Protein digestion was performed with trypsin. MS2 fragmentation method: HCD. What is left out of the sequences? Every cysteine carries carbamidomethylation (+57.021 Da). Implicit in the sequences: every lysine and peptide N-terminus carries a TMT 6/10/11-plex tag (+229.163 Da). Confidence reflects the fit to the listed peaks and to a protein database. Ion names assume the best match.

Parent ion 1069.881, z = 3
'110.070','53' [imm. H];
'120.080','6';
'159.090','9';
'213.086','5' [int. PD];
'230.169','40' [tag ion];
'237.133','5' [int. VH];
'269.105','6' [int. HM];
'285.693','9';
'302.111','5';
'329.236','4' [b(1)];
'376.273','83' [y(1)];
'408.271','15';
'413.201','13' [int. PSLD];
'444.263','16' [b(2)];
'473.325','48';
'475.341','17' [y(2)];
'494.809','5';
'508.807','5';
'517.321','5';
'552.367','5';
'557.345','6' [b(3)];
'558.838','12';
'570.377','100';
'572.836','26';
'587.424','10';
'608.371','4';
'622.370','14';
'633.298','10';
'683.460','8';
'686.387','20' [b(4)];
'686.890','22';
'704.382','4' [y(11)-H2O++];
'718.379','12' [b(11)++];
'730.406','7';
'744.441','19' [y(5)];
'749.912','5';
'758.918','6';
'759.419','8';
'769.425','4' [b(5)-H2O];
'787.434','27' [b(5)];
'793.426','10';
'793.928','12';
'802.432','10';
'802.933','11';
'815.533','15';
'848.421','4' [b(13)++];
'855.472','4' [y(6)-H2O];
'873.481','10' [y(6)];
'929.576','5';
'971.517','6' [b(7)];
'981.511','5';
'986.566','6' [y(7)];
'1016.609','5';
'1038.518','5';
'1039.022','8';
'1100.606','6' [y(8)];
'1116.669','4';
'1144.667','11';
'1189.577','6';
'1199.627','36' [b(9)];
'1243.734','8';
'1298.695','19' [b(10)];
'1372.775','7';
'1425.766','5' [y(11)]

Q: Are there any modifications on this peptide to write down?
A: Negative.

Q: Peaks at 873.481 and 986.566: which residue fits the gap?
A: The separation is 113.085, consistent with leucine or isoleucine (L/I) at residue mass 113.084.

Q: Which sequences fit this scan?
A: VDLETPSLDVHMESPDINIEGPDVK, 99%

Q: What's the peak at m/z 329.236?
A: m/z 329.236 = b(1); the first residue (V), charge 1+.

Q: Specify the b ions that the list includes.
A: b1, b2, b3, b4, b5, b7, b9, b10, b11 and b13.

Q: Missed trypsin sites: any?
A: No.